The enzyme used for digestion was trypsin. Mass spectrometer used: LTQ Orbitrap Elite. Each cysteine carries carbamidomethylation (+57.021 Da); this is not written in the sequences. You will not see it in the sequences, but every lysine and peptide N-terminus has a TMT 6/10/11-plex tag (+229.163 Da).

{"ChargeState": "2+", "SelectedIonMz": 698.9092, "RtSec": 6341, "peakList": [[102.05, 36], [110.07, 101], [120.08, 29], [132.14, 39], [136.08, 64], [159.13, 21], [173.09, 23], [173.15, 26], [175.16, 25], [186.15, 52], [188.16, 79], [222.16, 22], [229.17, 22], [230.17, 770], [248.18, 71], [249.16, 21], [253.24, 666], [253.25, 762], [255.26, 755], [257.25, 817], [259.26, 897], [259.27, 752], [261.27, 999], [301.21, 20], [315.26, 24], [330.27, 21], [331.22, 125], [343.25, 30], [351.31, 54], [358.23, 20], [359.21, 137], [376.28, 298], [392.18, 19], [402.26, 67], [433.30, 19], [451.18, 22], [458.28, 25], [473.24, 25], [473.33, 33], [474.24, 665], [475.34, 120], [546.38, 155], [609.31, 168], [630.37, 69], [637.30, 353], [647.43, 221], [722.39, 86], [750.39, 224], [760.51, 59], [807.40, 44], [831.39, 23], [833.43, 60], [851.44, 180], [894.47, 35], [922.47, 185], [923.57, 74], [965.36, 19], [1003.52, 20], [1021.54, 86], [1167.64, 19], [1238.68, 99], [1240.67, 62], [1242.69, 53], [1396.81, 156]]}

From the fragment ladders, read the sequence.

Given a precursor m/z of 698.9092 and a charge of 2+, the neutral mass equals 1395.804 Da.

y ions read from the C-terminal end; the starting point is water plus a proton (19.018):
y1 376.28: +357.26 = K(+229.16)
y2 475.34: +99.06 = V
y3 546.38: +71.04 = A
y4 647.43: +101.05 = T
y5 760.51: +113.08 = L/I
y6 923.57: +163.06 = Y
Between the last y ion and the whole peptide (MH+): 473.24 = a gap that may be D + E, or M(+15.99) + P, after taking off the terminal +229.16 (this step gives no order)

b series (read from the N-terminus; start 1.007, a proton):
b1 359.21: +358.20 = E with the terminal +229.16
b2 474.24: +115.03 = D
b3 637.30: +163.06 = Y
b4 750.39: +113.09 = L/I
b5 851.44: +101.05 = T
b6 922.47: +71.03 = A
b7 1021.54: +99.07 = V
How far from the last b ion to MH+ minus water? 357.26 = K(+229.16)

matched_peptide = EDYITAVK; calculated_mass = 1395.802 Da. Caveat: nothing in these steps tells L from I.

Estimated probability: 99%
Interpreted peaks: Imm-E (102.05); Imm-Y (136.08); intact tag (230.17); a1 (331.22); b1 (359.21); y1 (376.28); DYI internal (392.18); b2 (474.24); y2 (475.34); y3 (546.38); a3 (609.31); b3 (637.30); y4 (647.43); a4 (722.39); b4 (750.39); y5 (760.51); b5-18 (833.43); b5 (851.44); a6 (894.47); b6 (922.47); y6 (923.57); b7-18 (1003.52); b7 (1021.54); precursor (1396.81)